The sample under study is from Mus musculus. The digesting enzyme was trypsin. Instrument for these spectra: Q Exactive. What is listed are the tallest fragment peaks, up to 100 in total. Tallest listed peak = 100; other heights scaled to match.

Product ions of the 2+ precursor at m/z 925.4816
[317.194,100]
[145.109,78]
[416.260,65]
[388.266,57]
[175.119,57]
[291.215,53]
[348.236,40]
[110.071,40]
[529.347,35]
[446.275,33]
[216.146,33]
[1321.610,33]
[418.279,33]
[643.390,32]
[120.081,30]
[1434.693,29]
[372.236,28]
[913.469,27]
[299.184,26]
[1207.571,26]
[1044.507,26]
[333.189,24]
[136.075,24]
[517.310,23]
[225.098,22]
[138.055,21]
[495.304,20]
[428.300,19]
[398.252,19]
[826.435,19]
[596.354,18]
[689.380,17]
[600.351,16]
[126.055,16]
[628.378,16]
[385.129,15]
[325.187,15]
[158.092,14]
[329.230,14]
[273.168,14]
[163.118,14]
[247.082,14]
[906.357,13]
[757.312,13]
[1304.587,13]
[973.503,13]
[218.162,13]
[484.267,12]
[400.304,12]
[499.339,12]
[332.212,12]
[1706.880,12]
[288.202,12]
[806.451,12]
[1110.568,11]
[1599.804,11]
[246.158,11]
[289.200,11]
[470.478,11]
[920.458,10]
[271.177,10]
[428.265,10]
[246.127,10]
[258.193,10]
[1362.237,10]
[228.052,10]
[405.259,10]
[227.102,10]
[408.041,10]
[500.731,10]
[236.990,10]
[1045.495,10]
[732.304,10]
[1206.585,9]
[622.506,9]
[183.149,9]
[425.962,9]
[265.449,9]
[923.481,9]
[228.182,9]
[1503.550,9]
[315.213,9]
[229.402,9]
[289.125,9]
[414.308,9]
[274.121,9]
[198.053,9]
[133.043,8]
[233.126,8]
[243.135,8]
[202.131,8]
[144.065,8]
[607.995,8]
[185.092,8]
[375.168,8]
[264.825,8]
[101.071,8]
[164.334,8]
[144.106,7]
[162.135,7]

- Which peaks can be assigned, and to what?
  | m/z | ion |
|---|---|
| 317.194 | b2 |
| 145.109 | cleaved tag |
| 416.260 | b3 |
| 388.266 | a3 |
| 175.119 | y1 |
| 110.071 | imm(H) |
| 529.347 | b4 |
| 216.146 | b1 |
| 1321.610 | b10 |
| 643.390 | b5 |
| 1434.693 | b11 |
| 913.469 | y7 |
| 299.184 | b2-H2O |
| 1207.571 | y9 |
| 1044.507 | y8 |
| 136.075 | imm(Y) |
| 225.098 | int SH |
| 398.252 | b3-H2O |
| 826.435 | y6 |
| 689.380 | y5 |
| 385.129 | int SHC[Carbamidomethyl] |
| 158.092 | y1-NH3 |
| 1304.587 | b10-NH3 |
| 288.202 | y2 |
| 806.451 | b6 |
| 289.200 | a2 |
| 920.458 | b7-NH3 |
| 271.177 | y2-NH3 |
| 246.127 | int C[Carbamidomethyl]I-CO |
| 274.121 | int C[Carbamidomethyl]I |
| 133.043 | imm(C(cam)) |
| 101.071 | imm(Q) |

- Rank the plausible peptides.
  [iTRAQ4plex]-ATVLNYMSHC[Carbamidomethyl]IQIR (0.99)

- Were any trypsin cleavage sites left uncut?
  No, none.